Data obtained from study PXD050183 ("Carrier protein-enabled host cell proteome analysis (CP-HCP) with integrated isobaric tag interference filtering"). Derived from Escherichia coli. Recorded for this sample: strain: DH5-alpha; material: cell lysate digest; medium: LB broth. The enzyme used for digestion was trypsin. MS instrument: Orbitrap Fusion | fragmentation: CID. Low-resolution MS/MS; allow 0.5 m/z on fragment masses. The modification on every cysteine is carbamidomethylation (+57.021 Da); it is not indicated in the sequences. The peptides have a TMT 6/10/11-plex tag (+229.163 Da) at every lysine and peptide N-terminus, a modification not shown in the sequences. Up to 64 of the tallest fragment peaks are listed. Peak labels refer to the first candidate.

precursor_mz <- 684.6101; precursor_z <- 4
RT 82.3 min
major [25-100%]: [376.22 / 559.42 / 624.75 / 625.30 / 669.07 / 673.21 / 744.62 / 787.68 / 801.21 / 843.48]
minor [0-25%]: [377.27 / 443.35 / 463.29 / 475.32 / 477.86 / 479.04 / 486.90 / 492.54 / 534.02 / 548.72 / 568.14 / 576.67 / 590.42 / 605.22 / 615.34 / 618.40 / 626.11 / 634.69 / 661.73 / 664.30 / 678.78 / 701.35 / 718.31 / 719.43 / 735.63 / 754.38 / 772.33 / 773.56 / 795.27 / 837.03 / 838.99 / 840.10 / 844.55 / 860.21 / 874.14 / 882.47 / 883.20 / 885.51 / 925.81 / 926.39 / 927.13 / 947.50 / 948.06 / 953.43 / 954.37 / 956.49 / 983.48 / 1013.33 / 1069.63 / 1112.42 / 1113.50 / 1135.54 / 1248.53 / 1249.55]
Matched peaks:
376.22: y1
475.32: y2
590.42: y3
718.31: y4
744.62: y11^2
801.21: y12^2
882.47: y13^2
926.39: y14^2
701.35: b5
772.33: b6
885.51: b7
443.35: b7^2
486.90: b8^2
1135.54: b9
1248.53: b10
624.75: b10^2
787.68: b13^2
754.38: b6-H2O
664.30: b11-H2O^2
377.27: y1 iso1
1249.55: b10 iso1
Match: EGADVAISYLPVEEEDAQDVK
Estimated confidence: 0.99
Molecular formula: C114[13C]8H193N25[15N]2O43
Theoretical neutral mass: 2734.3955 Da
Precursor error: +5.8 ppm
Cleavages seen: 11 of 20
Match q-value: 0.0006
Species: Escherichia coli
Precursor neutral mass: 2734.411 Da
Residues whose order the peaks leave open: E1-V5, P11-E13, E14-A17